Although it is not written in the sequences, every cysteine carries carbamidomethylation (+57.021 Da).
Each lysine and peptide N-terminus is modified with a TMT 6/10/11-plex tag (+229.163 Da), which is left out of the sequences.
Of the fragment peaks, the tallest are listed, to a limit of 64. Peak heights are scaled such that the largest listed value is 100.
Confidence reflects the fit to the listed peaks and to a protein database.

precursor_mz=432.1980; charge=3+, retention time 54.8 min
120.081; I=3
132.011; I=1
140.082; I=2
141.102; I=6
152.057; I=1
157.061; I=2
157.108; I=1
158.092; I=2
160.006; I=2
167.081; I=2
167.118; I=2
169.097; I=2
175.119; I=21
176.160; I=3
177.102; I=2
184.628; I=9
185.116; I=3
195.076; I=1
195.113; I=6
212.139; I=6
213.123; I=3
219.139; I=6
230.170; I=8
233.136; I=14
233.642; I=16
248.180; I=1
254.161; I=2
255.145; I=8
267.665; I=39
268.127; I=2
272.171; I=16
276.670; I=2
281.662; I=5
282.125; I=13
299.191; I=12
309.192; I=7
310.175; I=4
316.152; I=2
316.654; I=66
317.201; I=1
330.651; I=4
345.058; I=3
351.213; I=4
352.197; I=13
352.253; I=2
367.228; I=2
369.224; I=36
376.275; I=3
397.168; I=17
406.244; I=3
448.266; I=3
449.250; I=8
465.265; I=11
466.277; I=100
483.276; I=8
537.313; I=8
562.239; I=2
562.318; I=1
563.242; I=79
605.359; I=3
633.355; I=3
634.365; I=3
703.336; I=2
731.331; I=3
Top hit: S(+79.97)PS(+79.97)PAPPPR (99%)
Modifications: phosphorylation on S1 and phosphorylation on S3 | Chemical formula: C48[13C]4H86N13[15N]O20P2 | Precursor mass error: -0.1 ppm | Source protein: Serine/arginine repetitive matrix protein 1 (SRRM1, Q8IYB3) | Position in protein: 560-568
Peaks accounted for: 466.277 is y4; 563.242 is b3-H3PO4; 369.224 is y3; 175.119 is y1; 397.168 is b1; 272.171 is y2; 233.642 is y4 2+; 352.197 is y3-NH3; 230.170 is whole tag; 449.250 is y4-NH3; 537.313 is y5; 255.145 is y2-NH3; 141.102 is PA-CO internal; 195.113 is PP internal; 351.213 is y3-H2O; 448.266 is y4-H2O; 731.331 is b5-H3PO4; 634.365 is y6; 185.116 is y3 2+; 167.118 is PP-CO internal; 169.097 is PA internal; 254.161 is y2-H2O; 158.092 is y1-NH3; 157.108 is y1-H2O

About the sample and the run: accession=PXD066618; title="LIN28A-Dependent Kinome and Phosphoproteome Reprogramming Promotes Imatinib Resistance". The material is from Homo sapiens. Sample conditions: material: cells; medium: IMDM with GlutaMAX and 10% fetal bovine serum; extract: pSer/pThr phosphopeptides (Ti4+-IMAC). Proteolysis: trypsin. Fragmentation by HCD; spectra measured on Q Exactive Plus.